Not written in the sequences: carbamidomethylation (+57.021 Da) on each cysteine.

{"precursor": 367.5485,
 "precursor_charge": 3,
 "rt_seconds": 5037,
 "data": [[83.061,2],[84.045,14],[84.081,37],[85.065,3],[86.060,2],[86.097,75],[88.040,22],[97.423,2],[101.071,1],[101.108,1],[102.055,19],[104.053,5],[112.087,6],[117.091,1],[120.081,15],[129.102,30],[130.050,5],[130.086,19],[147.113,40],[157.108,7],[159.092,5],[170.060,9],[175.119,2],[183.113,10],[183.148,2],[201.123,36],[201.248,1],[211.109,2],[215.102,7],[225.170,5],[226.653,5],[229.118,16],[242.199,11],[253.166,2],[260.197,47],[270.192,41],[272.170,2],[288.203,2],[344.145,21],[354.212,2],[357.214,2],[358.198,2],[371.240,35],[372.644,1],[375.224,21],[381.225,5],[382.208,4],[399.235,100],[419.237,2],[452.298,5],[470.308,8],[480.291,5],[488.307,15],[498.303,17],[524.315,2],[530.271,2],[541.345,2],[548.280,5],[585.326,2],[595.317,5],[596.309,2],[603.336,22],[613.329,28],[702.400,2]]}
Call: RLEVDIDIK 99%
Modified residues: none; Molecular formula: C48H85N13O16; Calculated monoisotopic mass: 1099.6237 Da; Error: -0.0 ppm; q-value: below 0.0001; Protein match: Fibrinogen alpha chain (Fga, E9PV24); Protein's organism: Mus musculus; Precursor neutral mass: 1099.624 Da; Order not shown by the fragments: R1-L2
What each peak is: y1 +K (147.113), y2 +I (260.197), y3 +D (375.224), y4 +I (488.307), y5 +D (603.336), y6 +V (702.400), b2 +RL (270.192), b3 +E (399.235), b4 +V (498.303), b5 +D (613.329), y1-18 (129.102), y1-17 (130.086), y3-18 (357.214), y3-17 (358.198), y5-18 (585.326), b2-17 (253.166), b3-18 (381.225), b3-17 (382.208), b4-18 (480.291), b5-18 (595.317), b5-17 (596.309), a2 (242.199), a3 (371.240), a4 (470.308), int. EV-28 (201.123), int. EV-18 (211.109), int. VD (215.102), int. EV (229.118), int. EVD (344.145), immonium E-18 (84.045), immonium K-17 (84.081), immonium L/I (86.097), immonium D (88.040), immonium K (101.108), immonium E (102.055), immonium R-17 (112.087)

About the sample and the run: Sampled organism(s): Mus musculus. The sample: material: inferior vena cava tissue; time: postoperative day 7. Enzyme used for proteolysis: trypsin. Mass spectrometer: Q Exactive HF.